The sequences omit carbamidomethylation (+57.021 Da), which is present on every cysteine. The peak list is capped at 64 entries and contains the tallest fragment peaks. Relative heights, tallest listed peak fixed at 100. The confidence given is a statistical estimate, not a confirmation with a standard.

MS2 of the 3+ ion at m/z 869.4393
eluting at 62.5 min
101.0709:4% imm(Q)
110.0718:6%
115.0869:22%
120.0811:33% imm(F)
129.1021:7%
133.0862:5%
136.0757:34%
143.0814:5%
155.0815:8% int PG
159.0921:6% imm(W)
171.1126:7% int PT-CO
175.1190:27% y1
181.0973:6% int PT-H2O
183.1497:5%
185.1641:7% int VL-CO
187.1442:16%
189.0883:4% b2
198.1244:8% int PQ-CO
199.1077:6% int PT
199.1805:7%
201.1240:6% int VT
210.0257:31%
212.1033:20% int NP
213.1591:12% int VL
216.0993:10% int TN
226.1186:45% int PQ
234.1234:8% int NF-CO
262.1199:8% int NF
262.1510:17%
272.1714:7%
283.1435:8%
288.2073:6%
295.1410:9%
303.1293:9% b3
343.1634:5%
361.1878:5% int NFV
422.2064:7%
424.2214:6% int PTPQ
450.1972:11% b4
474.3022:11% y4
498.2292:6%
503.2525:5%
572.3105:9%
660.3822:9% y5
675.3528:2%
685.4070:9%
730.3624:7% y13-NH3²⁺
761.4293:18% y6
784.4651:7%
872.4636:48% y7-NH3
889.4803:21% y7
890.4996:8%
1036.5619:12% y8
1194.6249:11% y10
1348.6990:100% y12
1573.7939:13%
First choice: STNFVTANPTPQPGGTFQTWSVLR - 99%
Modifications: none
Molecular formula: C117H176N32O36
Monoisotopic mass: 2605.2925 Da
Precursor neutral mass: 2605.296 Da
Order not shown by the fragments: S1-T2, V5-Q12, P13-G14, G15-T16, S21-L23

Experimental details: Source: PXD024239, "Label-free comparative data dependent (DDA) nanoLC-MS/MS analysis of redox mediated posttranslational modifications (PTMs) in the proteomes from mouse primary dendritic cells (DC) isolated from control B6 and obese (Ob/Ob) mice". Species sampled: Mus musculus. Splenic dendritic cells (Flt3-L expanded) lysed; reduced (TCEP), alkylated (iodoacetamide), digested with Lys-C, trypsin and Glu-C; C18 desalted. Easy nLC 1000, 120 min gradient, Q Exactive HF positive DDA top15 HCD; technical duplicates. Protein cleavage by trypsin. Instrument = Q Exactive HF.